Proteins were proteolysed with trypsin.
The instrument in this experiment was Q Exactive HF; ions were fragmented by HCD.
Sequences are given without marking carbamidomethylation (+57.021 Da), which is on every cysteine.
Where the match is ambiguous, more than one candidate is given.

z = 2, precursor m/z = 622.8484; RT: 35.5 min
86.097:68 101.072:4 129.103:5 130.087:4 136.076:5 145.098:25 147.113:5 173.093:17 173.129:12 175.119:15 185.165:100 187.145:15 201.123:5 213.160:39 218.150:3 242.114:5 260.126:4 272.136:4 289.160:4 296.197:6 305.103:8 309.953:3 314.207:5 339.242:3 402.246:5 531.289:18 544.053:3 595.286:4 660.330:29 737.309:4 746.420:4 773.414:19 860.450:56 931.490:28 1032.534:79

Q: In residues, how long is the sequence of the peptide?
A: Residue count: 11.

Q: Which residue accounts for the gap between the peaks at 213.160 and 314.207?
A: For a gap of 101.047, the match is threonine (T), with residue mass 101.048.

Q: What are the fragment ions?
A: 175.119 = y_1+ +R; 289.160 = y_2+ +N; 402.246 = y_3+ +L; 531.289 = y_4+ +E; 660.330 = y_5+ +E; 773.414 = y_6+ +L; 860.450 = y_7+ +S; 931.490 = y_8+ +A; 1032.534 = y_9+ +T; 213.160 = b_2+ +LV; 314.207 = b_3+ +T; 272.136 = y_2-NH3+; 296.197 = b_3-H2O+; 185.165 = a_2+; 145.098 = TA-CO internal; 173.093 = TA internal; 173.129 = VT-CO internal; 201.123 = VT internal; 242.114 = TAS-H2O internal; 260.126 = TAS internal; 86.097 = imm(L/I)

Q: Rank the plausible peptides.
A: LVTASLEELNR (prob. 0.99)

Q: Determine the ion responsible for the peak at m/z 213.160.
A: You are looking at b_2+ at m/z 213.160, which corresponds to the first 2 residues (LV), charge 1+.

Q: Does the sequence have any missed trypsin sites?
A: No missed sites.

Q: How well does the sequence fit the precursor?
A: Since the calculated m/z is 622.8459, the error works out to +4.0 ppm.